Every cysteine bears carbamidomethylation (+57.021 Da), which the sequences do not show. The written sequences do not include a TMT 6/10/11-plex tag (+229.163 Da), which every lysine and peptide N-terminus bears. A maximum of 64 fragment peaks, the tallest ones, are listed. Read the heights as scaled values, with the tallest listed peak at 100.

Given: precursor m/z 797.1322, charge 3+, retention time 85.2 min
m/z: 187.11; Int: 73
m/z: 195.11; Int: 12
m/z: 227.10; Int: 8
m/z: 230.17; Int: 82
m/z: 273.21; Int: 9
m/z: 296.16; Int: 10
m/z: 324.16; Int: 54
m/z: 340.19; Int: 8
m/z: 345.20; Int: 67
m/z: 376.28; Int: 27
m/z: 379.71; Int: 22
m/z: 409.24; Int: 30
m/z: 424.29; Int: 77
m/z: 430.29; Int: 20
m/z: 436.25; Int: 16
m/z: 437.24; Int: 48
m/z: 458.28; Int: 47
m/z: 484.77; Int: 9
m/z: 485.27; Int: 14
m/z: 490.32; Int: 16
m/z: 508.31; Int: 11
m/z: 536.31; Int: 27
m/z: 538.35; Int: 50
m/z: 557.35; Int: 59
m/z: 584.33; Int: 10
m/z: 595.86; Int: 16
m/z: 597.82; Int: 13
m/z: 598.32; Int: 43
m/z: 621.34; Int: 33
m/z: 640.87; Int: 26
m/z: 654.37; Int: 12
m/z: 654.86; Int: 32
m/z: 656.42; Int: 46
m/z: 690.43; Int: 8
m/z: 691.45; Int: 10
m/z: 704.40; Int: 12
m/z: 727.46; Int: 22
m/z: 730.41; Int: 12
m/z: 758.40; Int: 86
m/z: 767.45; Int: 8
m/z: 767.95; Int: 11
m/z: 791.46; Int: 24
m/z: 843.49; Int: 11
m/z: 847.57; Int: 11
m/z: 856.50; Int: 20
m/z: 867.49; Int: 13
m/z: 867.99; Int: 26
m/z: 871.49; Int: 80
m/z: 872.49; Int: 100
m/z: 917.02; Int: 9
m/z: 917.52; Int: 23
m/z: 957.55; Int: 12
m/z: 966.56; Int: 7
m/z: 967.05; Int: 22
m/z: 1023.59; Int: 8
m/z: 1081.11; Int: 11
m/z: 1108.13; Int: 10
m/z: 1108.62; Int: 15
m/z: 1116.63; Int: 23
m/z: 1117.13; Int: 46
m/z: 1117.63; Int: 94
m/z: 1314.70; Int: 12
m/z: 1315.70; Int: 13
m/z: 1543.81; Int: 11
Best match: DIVVAETLEDLDKNK - 99%
Modified residues: only the fixed ones
Formula: C97[13C]12H184N21[15N]3O34
Precursor mass error: +1.1 ppm
Matched intensity: 39%
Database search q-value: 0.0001
Species: Mus musculus
Order not shown by the fragments: L8-E9, L11-D12
Matched peaks:
m/z: 187.11; Int: 73 [?]
m/z: 195.11; Int: 12 [?]
m/z: 227.10; Int: 8 [?]
m/z: 230.17; Int: 82 [cleaved tag]
m/z: 273.21; Int: 9 [?]
m/z: 296.16; Int: 10 [?]
m/z: 324.16; Int: 54 [?]
m/z: 340.19; Int: 8 [?]
m/z: 345.20; Int: 67 [b1]
m/z: 376.28; Int: 27 [y1]
m/z: 379.71; Int: 22 [?]
m/z: 409.24; Int: 30 [?]
m/z: 424.29; Int: 77 [y3²⁺]
m/z: 430.29; Int: 20 [a2]
m/z: 436.25; Int: 16 [?]
m/z: 437.24; Int: 48 [?]
m/z: 458.28; Int: 47 [b2]
m/z: 484.77; Int: 9 [?]
m/z: 485.27; Int: 14 [?]
m/z: 490.32; Int: 16 [y2]
m/z: 508.31; Int: 11 [?]
m/z: 536.31; Int: 27 [?]
m/z: 538.35; Int: 50 [y5²⁺]
m/z: 557.35; Int: 59 [b3]
m/z: 584.33; Int: 10 [?]
m/z: 595.86; Int: 16 [y6²⁺]
m/z: 597.82; Int: 13 [?]
m/z: 598.32; Int: 43 [?]
m/z: 621.34; Int: 33 [?]
m/z: 640.87; Int: 26 [?]
m/z: 654.37; Int: 12 [?]
m/z: 654.86; Int: 32 [?]
m/z: 656.42; Int: 46 [b4]
m/z: 690.43; Int: 8 [?]
m/z: 691.45; Int: 10 [?]
m/z: 704.40; Int: 12 [?]
m/z: 727.46; Int: 22 [b5]
m/z: 730.41; Int: 12 [?]
m/z: 758.40; Int: 86 [?]
m/z: 767.45; Int: 8 [y9²⁺]
m/z: 767.95; Int: 11 [y9²⁺ M+1]
m/z: 791.46; Int: 24 [precursor-NH3³⁺]
m/z: 843.49; Int: 11 [?]
m/z: 847.57; Int: 11 [y3]
m/z: 856.50; Int: 20 [b6]
m/z: 867.49; Int: 13 [y11²⁺]
m/z: 867.99; Int: 26 [y11²⁺ M+1]
m/z: 871.49; Int: 80 [?]
m/z: 872.49; Int: 100 [?]
m/z: 917.02; Int: 9 [y12²⁺]
m/z: 917.52; Int: 23 [?]
m/z: 957.55; Int: 12 [b7]
m/z: 966.56; Int: 7 [y13²⁺]
m/z: 967.05; Int: 22 [?]
m/z: 1023.59; Int: 8 [?]
m/z: 1081.11; Int: 11 [?]
m/z: 1108.13; Int: 10 [?]
m/z: 1108.62; Int: 15 [?]
m/z: 1116.63; Int: 23 [?]
m/z: 1117.13; Int: 46 [?]
m/z: 1117.63; Int: 94 [?]
m/z: 1314.70; Int: 12 [b10]
m/z: 1315.70; Int: 13 [b10 M+1]
m/z: 1543.81; Int: 11 [?]

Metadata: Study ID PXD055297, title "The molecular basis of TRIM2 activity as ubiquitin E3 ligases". Species listed for the study: Homo sapiens and Mus musculus. The sample: method: TMT isobaric labelling, high pH reversed-phase fractionation, nanoLC-MS/MS DDA; fraction: fraction 11. The proteins underwent trypsin digestion. Frag. method: HCD.